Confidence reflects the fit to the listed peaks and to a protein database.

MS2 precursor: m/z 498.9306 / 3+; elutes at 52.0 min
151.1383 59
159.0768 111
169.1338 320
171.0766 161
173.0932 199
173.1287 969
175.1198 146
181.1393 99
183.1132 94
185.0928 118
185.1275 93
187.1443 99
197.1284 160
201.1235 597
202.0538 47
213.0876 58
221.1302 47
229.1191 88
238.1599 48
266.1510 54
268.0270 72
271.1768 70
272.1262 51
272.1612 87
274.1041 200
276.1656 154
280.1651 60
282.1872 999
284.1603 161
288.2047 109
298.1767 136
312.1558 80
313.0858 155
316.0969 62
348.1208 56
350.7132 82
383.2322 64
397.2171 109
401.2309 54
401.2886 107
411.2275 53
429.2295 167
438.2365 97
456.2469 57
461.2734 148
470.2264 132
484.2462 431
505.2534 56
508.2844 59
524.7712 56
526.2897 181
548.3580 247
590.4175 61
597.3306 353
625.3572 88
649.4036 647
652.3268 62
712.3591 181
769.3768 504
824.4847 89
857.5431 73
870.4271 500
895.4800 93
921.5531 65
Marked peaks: y2 = 282.1872; a2 = 173.1287; b2 = 201.1235; y7 = 769.3768; y8 = 870.4271; y4 = 484.2462; y5 = 597.3306; int PV-CO = 169.1338; int TGD = 274.1041; b5 = 526.2897; y6 = 712.3591; int PV = 197.1284; int PVT = 298.1767; int PVTGD = 470.2264; int DP-CO = 185.0928; int TG = 159.0768; y3 = 397.2171; y1 = 181.1393; b2-H2O = 183.1132; int LD = 229.1191; b6 = 625.3572; int DPV = 312.1558; int PVT-H2O = 280.1651; int DP = 213.0876; y10-H2O 2+ = 524.7712; b4-H2O = 411.2275
First choice: TVLDPVTGDLSDTR(+6.02)
How sure: 99%
Alternative assignments: none found
Elemental formula: C56[13C]6H105N17O25
Theoretical neutral mass: 1493.7669 Da
Intensity explained: 62%
Bond coverage: 10 of 13
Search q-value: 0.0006
Protein match: Splicing factor 3B subunit 3 (SF3B3, Q15393)
Residues: 677-690
Order not fixed by the main ion series: T1-V2, L3-P5

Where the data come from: The biological source of the sample is Homo sapiens. Conditions of this sample: strain: HAP1; material: cells; dose: 5 µM; time: 4 hours; extract: diGly (ubiquitin remnant) peptide enrichment. The sample was digested using trypsin. Data were collected with HCD fragmentation on Q Exactive Plus.